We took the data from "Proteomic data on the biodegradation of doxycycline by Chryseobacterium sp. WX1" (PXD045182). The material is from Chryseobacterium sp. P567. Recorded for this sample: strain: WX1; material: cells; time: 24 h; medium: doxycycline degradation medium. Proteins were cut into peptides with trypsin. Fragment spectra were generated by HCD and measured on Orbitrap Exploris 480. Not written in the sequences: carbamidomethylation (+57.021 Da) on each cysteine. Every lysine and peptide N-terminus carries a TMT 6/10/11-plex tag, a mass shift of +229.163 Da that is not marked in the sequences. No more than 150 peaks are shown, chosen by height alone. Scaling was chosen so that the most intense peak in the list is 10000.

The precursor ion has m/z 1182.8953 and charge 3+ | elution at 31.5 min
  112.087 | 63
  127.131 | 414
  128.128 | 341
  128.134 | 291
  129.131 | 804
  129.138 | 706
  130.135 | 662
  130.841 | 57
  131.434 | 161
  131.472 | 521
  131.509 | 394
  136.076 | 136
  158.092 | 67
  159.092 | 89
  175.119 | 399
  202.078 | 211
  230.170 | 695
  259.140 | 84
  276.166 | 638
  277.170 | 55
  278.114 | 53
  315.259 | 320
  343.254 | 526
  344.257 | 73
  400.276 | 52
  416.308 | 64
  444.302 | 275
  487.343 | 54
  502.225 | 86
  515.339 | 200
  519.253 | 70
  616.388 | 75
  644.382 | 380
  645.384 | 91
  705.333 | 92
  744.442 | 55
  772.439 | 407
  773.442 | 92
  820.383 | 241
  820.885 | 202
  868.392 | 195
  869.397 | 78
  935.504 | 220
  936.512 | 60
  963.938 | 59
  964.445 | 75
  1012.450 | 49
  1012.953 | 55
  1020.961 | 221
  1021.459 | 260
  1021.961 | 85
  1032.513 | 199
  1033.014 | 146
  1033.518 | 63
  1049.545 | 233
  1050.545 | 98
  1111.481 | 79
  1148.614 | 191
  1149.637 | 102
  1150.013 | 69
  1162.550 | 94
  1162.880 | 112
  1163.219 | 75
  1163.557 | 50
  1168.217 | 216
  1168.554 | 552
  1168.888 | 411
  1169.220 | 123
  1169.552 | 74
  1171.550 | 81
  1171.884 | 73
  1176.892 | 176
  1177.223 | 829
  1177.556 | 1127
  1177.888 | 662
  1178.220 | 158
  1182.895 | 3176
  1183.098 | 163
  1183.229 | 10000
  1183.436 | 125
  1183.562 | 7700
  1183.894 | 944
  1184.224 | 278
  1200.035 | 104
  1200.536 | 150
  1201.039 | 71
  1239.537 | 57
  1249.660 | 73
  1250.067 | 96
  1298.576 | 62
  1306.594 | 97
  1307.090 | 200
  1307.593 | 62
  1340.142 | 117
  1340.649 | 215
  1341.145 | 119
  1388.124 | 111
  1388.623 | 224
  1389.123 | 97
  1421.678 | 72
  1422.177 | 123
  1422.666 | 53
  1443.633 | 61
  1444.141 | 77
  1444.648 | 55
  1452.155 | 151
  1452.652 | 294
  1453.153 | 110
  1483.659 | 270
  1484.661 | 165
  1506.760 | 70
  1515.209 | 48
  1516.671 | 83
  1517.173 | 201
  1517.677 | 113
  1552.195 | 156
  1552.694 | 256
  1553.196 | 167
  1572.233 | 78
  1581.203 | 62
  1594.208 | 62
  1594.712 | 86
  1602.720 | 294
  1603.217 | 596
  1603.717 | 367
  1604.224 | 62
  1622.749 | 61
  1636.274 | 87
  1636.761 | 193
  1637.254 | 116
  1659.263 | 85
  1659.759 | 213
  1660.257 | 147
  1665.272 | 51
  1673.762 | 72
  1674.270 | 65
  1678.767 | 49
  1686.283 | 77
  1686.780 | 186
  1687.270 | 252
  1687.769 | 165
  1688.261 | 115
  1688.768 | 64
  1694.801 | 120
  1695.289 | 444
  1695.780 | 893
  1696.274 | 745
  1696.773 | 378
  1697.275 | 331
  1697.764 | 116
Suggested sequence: LTAEQYNVTQENGTERPFQNEYWNETR (0.99)
Formula: C151[13C]4H229N42[15N]O53 | Backbone bonds with an ion: 20 of 26 | Protein: Multifunctional fusion protein (msrB, A0A0N1KU59) | Order not fixed by the main ion series: Q10-E11, G13-E15, P17-F18, N20-E21, N24-E25
Fragment matches:
1183.229,parent(3+) iso1
1183.562,parent(3+) iso2
1182.895,parent(3+)
1177.556,parent-NH3(3+) iso1
1183.894,parent(3+) iso3
1177.223,parent-NH3(3+)
129.131,reporter
129.138,reporter
230.170,whole tag
130.135,reporter
1177.888,parent-NH3(3+) iso2
276.166,y2
1603.217,y26(2+) iso1
343.254,b1
127.131,reporter
772.439,b5
175.119,y1
644.382,b4
1603.717,y26(2+) iso2
128.128,reporter
315.259,a1
1602.720,y26(2+)
1452.652,y23(2+) iso1
128.134,reporter
444.302,b2
1483.659,y11
1021.459,y16(2+) iso1
1552.694,y25(2+) iso1
1687.270,b26(2+) iso1
820.383,y12(2+)
1049.545,b7
1388.623,y22(2+) iso1
1020.961,y16(2+)
935.504,b6
1340.649,b21(2+) iso1
820.885,y12(2+) iso1
1517.173,y24(2+) iso1
515.339,b3
1307.090,y21(2+) iso1
1032.513,b16(2+)
868.392,y6
1148.614,b8
1686.780,b26(2+)
1176.892,parent-H2O(3+)
1553.196,y25(2+) iso2
1484.661,y11 iso1
1687.769,b26(2+) iso2
1178.220,parent-NH3(3+) iso3
1552.195,y25(2+)
1452.155,y23(2+)
1200.536,y19(2+) iso1
1033.014,b16(2+) iso1
136.076,imm(Y)
1422.177,b22(2+) iso1
1341.145,b21(2+) iso2
1340.142,b21(2+)
1688.261,b26(2+) iso3
1517.677,y24(2+) iso2
1388.124,y22(2+)
1453.153,y23(2+) iso2
1200.035,y19(2+)
1050.545,b7 iso1
1389.123,y22(2+) iso2
1306.594,y21(2+)
773.442,b5 iso1
705.333,y5
645.384,b4 iso1
159.092,imm(W)
502.225,y4-NH3
1594.712,y26-NH3(2+) iso1
1021.961,y16(2+) iso2
259.140,y2-NH3
1516.671,y24(2+)
1111.481,y8
869.397,y6 iso1
1444.141,y23-NH3(2+) iso1
616.388,a4
964.445,y15(2+) iso1
1249.660,b9
344.257,b1 iso1
1421.678,b22(2+)
1201.039,y19(2+) iso2
519.253,y4
1506.760,b11
158.092,y1-NH3
416.308,a2
112.087,imm(R-NH3)
1033.518,b16(2+) iso2
1604.224,y26(2+) iso3
1307.593,y21(2+) iso2
1594.208,y26-NH3(2+)
1443.633,y23-NH3(2+)
936.512,b6 iso1
963.938,y15(2+)
1239.537,y9
1444.648,y23-NH3(2+) iso2
744.442,a5
277.170,y2 iso1
1012.953,y16-NH3(2+) iso1
487.343,a3
278.114,int. YN
1012.450,y16-NH3(2+)